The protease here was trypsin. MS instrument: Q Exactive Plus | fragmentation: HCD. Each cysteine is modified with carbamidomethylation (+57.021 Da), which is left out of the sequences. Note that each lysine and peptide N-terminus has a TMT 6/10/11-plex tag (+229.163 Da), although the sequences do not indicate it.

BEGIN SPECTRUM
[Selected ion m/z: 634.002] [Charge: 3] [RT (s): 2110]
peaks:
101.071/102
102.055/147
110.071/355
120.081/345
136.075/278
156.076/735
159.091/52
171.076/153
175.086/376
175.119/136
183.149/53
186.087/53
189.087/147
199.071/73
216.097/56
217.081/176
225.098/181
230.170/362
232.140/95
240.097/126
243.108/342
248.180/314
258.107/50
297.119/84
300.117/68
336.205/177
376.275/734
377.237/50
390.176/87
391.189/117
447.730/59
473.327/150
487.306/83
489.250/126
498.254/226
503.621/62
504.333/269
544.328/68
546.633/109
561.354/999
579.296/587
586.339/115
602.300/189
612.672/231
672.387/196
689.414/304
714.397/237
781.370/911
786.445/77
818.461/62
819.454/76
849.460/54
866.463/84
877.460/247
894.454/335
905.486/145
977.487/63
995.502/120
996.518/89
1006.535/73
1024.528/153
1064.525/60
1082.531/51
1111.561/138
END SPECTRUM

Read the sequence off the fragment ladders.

With m/z 634.002 and charge 3+, the precursor has a neutral mass of 1898.984 Da.

y-ion series, C-terminus onward, starting at 19.018 (water plus a proton):
y1 376.275: +357.257 = K(+229.16)
y2 504.333: +128.058 = Q
y3 561.354: +57.021 = G
y4 689.414: +128.060 = Q
y5 818.461: +129.047 = E
y6 905.486: +87.025 = S
y7 1006.535: +101.049 = T
End of the y ladder to MH+: 893.46 = an unassigned stretch

We read the b series from the N-terminus, starting from a proton (1.007):
b1 377.237: +376.230 = F with the terminal +229.16
b3 579.296: +202.059 = a gap (could be A + M, or D + S, in either order)
b? 781.370: +202.074 = a gap (could be A + M, or D + S, in either order)
b? 894.454: +113.084 = L/I
b? 995.502: +101.048 = T
b? 1082.531: +87.029 = S

That gives F{202.059}{202.074}LTSEQGQK; these steps do not settle the rest. L stands for leucine or isoleucine, which have the same mass.

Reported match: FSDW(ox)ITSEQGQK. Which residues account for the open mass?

202.059 = SD (calculated 202.059)
202.074 = W(ox) (calculated 202.074)
Calculated mass 1898.978 Da; observed 1898.984 Da.

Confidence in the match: fairly confident, 90%
Ions assigned: 561.354 = y3 | 781.370 = b4 | 376.275 = y1 | 579.296 = b3 | 230.170 = cleaved tag | 120.081 = F immonium | 894.454 = b5 | 689.414 = y4 | 504.333 = y2 | 672.387 = y4-NH3 | 217.081 = internal SE | 171.076 = internal TS-H2O | 102.055 = E immonium | 189.087 = internal TS | 905.486 = y6 | 240.097 = internal EQ-H2O | 995.502 = b6 | 101.071 = Q immonium | 866.463 = a5 | 487.306 = y2-NH3 | 1006.535 = y7 | 199.071 = internal SE-H2O | 544.328 = y3-NH3 | 977.487 = b6-H2O | 818.461 = y5 | 1064.525 = b7-H2O | 186.087 = internal QG | 159.091 = W immonium | 1082.531 = b7 | 258.107 = internal EQ | 377.237 = b1